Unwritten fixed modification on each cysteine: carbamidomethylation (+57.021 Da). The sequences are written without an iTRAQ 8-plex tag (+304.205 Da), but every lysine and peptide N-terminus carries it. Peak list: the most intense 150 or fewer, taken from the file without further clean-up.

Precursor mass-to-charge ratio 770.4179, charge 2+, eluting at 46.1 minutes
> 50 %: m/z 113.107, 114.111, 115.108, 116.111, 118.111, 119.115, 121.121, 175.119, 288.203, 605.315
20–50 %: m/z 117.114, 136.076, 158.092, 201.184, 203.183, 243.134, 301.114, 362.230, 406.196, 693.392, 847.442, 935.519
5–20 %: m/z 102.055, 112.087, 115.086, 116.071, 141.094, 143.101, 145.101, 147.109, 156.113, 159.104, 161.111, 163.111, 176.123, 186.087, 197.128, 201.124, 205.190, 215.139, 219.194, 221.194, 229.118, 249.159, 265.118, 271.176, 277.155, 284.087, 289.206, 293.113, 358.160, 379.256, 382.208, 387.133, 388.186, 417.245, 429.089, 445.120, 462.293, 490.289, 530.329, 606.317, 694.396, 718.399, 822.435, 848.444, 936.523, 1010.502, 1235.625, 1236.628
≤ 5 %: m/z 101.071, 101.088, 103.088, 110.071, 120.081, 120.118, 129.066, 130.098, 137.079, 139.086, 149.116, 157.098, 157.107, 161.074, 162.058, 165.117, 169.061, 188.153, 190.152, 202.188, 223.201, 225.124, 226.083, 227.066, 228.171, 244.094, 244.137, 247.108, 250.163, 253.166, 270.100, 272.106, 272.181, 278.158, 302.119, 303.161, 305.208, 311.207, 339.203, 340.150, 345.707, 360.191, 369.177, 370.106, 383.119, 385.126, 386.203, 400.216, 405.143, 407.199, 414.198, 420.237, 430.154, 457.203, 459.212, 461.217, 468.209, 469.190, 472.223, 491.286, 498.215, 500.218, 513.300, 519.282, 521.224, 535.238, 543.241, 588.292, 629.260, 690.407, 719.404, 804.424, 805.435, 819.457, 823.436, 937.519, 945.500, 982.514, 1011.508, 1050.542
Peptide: GQDIEYIEIR (99%)
Molecular formula: C61[13C]7H110N17[15N]O22
Share of listed intensity explained: 78%
Cleavages seen: 9 of 9
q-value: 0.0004
Labelled peaks:
175.119 y1
288.203 y2
417.245 y3
530.329 y4
693.392 y5
822.435 y6
935.519 y7
1050.542 y8
362.230 b1
490.289 b2
605.315 b3
718.399 b4
847.442 b5
1010.502 b6
157.107 y1-H2O
158.092 y1-NH3
271.176 y2-NH3
400.216 y3-NH3
513.300 y4-NH3
804.424 y6-H2O
588.292 b3-NH3
462.293 a2
690.407 a4
819.457 a5
982.514 a6
201.124 int. DI-CO
215.139 int. IE-CO
225.124 int. IE-H2O
229.118 int. DI
243.134 int. IE
244.094 int. QD
249.159 int. YI-CO
265.118 int. EY-CO
277.155 int. YI
293.113 int. EY
340.150 int. DIE-H2O
358.160 int. DIE
388.186 int. IEY-H2O
406.196 int. IEY
519.282 int. IEYI
521.224 int. DIEY
535.238 int. EYIE
101.071 imm Q
102.055 imm E
112.087 imm R-NH3
136.076 imm Y
305.208 whole tag
113.107 reporter
114.111 reporter
115.108 reporter
116.111 reporter
117.114 reporter
118.111 reporter
119.115 reporter
120.118 reporter
121.121 reporter
137.079 imm Y isotope
176.123 y1 isotope
244.137 int. IE isotope
250.163 int. YI-CO isotope
272.181 y2-NH3 isotope
278.158 int. YI isotope
289.206 y2 isotope
407.199 int. IEY isotope
491.286 b2 isotope
606.317 b3 isotope
694.396 y5 isotope
719.404 b4 isotope
805.435 y6-H2O isotope
823.436 y6 isotope
848.444 b5 isotope
936.523 y7 isotope
937.519 y7 2nd isotope
1011.508 b6 isotope

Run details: Organism: Rattus rattus. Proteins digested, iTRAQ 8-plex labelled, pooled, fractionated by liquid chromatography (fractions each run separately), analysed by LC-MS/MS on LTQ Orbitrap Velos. Sample details: material: INS-1E insulinoma cells; strain: INS-1E. Proteolysis: trypsin. Instrument: LTQ Orbitrap Velos; fragmentation: HCD.